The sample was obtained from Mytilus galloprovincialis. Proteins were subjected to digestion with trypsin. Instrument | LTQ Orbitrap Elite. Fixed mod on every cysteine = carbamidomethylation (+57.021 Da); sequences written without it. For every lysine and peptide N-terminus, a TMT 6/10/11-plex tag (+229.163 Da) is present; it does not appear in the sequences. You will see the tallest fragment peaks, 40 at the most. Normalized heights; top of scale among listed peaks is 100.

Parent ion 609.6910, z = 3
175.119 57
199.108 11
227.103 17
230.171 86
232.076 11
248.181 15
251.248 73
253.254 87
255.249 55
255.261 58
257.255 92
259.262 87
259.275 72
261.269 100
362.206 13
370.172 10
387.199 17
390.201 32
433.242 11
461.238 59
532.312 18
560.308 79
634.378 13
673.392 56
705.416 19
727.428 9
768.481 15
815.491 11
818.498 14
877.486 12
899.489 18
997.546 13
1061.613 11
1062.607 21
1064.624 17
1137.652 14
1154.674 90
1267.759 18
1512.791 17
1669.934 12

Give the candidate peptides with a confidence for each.
CAVLPEIAKPDR - 99%

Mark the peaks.
- 175.12: y1
- 230.17: tag ion
- 362.21: a1
- 370.17: y3-NH3
- 387.20: y3
- 390.20: b1
- 433.24: a2
- 461.24: b2
- 532.31: a3
- 560.31: b3
- 634.38: y9 2+
- 673.39: b4
- 727.43: y4-NH3
- 768.48: int. PEIAK
- 815.49: y5
- 899.49: b6
- 1137.65: y8-NH3
- 1154.67: y8
- 1267.76: y9

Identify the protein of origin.
Protein transport protein SEC61 subunit alpha (MGAL_10B021873, A0A8B6CQ13), residues 48 to 59.